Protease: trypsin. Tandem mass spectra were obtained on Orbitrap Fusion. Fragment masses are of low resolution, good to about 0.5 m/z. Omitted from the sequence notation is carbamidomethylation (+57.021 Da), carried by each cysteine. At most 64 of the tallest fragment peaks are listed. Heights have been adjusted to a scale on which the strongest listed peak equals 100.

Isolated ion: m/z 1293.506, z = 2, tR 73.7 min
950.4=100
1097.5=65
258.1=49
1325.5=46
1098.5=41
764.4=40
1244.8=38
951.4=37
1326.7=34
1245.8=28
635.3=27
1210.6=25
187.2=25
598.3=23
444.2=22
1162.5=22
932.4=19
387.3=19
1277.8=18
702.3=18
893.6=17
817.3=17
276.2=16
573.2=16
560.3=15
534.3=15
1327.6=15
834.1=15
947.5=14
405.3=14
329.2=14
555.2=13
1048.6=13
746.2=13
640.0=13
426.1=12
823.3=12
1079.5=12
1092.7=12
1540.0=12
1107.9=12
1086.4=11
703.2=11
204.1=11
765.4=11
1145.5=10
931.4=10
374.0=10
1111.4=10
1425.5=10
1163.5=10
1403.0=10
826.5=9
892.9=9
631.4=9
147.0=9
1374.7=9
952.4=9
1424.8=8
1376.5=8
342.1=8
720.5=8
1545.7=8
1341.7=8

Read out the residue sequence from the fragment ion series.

The 2+ precursor at m/z 1293.506 corresponds to a neutral mass of 2584.997 Da.

Take water plus a proton (19.018) as the start and read the y series from the C-terminus:
y2 276.2: +257.2 = a gap consistent with A + W, or C(+57.02) + P, or E + K/Q, or R + T
y3 405.3: +129.1 = E
y4 534.3: +129.0 = E
y5 635.3: +101.0 = T
y6 764.4: +129.1 = E
y(n) 950.4: +186.0 = a gap consistent with W, or A + D, or E + G, or S + V
y(n) 1097.5: +147.1 = F
y(n) 1210.6: +113.1 = L/I
y(n) 1325.5: +114.9 = D
y(n) 1424.8: +99.3 = V
MH+ - last y ion: 1161.2 = residues left unassigned

The b ions, taken from the N-terminus, build up from a proton (1.007):
b(n) 187.2: +186.2 = a gap consistent with W, or A + D, or E + G, or S + V
b(n) 258.1: +70.9 = A
b(n) 329.2: +71.1 = A
b(n) 444.2: +115.0 = D
b(n) 573.2: +129.0 = E
b(n) 702.3: +129.1 = E
b(n) 817.3: +115.0 = D
b(n) 1162.5: +345.2 = residues left unassigned
b(n) 1376.5: +214.0 = a gap consistent with D + V, or L/I + T

Sequence with mass gaps: {186.2}AADEED{345.2}VDLF{186.0}ETEE{257.2}. L stands for leucine or isoleucine, which have the same mass.

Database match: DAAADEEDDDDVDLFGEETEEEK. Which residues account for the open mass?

186.2 Da is DA, whose residues add up to 186.064.
345.2 Da is DDD, whose residues add up to 345.081.
186.0 Da is GE, whose residues add up to 186.064.
257.2 Da is EK, whose residues add up to 257.138.
Calculated mass 2584.994 Da; observed 2584.997 Da.

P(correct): 0.99
Marked peaks: 187.2: b2, 258.1: b3, 276.2: y2, 329.2: b4, 387.3: y3-H2O, 405.3: y3, 444.2: b5, 534.3: y4, 555.2: b6-H2O, 573.2: b6, 635.3: y5, 702.3: b7, 764.4: y6, 765.4: y6+i, 817.3: b8, 932.4: b9 or y8-H2O, 950.4: y8, 951.4: y8+i, 1079.5: y9-H2O, 1097.5: y9, 1098.5: y9+i, 1162.5: b11, 1163.5: b11+i, 1210.6: y10, 1325.5: y11, 1326.7: y11+i, 1376.5: b13, 1424.8: y12